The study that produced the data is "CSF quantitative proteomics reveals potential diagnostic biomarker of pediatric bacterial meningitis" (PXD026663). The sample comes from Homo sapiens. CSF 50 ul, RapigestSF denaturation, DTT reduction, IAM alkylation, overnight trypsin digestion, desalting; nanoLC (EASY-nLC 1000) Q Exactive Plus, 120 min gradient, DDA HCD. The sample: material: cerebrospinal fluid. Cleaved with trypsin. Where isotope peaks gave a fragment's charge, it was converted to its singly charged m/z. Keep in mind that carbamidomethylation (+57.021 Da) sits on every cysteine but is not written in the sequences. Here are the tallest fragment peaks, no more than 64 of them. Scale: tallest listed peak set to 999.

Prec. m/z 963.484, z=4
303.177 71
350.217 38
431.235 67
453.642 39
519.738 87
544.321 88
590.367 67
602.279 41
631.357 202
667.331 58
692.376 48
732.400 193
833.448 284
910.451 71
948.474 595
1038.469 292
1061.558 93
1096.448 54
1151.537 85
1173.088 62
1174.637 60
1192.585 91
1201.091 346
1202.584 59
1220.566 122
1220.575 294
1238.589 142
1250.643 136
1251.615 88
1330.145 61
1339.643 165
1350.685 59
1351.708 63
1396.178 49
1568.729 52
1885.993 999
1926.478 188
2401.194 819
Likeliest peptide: IVHNLDGCEISLVGDDLDPERESLLLDTTSLQQR (99%)
Mods: only the fixed ones
Molecular formula: C162H268N46O60S
Intensity explained: 83%
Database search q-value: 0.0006
From protein: Calsyntenin-3 (CLSTN3, Q9BQT9)
Species: Homo sapiens
Neutral mass: 3849.907 Da
Peptide ends: one end was not made by the enzyme
Assigned peaks: y16 = 1885.99, y21 = 2401.19, y8 = 948.47, y21++ = 1201.09, b11-H2O = 1220.58, b9 = 1038.47, y7 = 833.45, y5 = 631.36, y6 = 732.40, b11 = 1238.59, y22++ = 1250.64, y9 = 1061.56, y21-NH3++ = 1192.59, y4 = 544.32, b9++ = 519.74, b10 = 1151.54, y32++++ = 910.45, y2 = 303.18, y3 = 431.24, b24-H2O++ = 1330.15, y10 = 1174.64, y24++ = 1350.69, b12-H2O++ = 667.33, b6 = 692.38, b3 = 350.22